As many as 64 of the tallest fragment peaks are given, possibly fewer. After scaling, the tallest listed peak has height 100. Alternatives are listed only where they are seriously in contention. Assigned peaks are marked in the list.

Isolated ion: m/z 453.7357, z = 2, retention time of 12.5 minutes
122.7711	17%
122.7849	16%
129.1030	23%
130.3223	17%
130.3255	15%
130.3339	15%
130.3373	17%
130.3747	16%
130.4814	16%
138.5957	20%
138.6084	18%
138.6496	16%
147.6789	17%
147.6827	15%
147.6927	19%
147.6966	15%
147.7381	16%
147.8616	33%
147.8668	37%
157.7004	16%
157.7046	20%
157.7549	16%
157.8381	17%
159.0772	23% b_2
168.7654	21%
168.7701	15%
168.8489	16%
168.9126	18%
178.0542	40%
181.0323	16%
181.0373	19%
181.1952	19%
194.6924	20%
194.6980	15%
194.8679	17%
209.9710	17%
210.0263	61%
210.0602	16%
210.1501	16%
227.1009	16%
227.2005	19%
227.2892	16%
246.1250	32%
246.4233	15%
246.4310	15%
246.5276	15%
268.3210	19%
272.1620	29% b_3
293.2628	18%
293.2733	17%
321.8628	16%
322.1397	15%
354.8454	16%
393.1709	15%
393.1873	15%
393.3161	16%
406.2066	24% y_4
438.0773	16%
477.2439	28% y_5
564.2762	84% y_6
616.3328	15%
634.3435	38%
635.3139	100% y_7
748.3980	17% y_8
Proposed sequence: TGLASAGSSR (99%)
Modifications: none
Calculated mass: 905.4567 Da
Backbone bonds with an ion: 5 of 9
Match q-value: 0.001
Protein match: S-layer protein (KsCSTR_09970, A0A6G7GLF5)
Position in protein: 244-253
Taxon: Kuenenia stuttgartiensis
Cleavage: one end was not made by the enzyme

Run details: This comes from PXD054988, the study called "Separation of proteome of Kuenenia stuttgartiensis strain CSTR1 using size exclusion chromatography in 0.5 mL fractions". The sample derives from Candidatus Kuenenia stuttgartensis. Sample conditions: run type: fraction series; strain: CSTR1; material: cell extract; extract: size exclusion fraction F4 (0.5 mL); fraction: F4. The peptides result from digestion with trypsin. These are HCD spectra acquired on Orbitrap Fusion.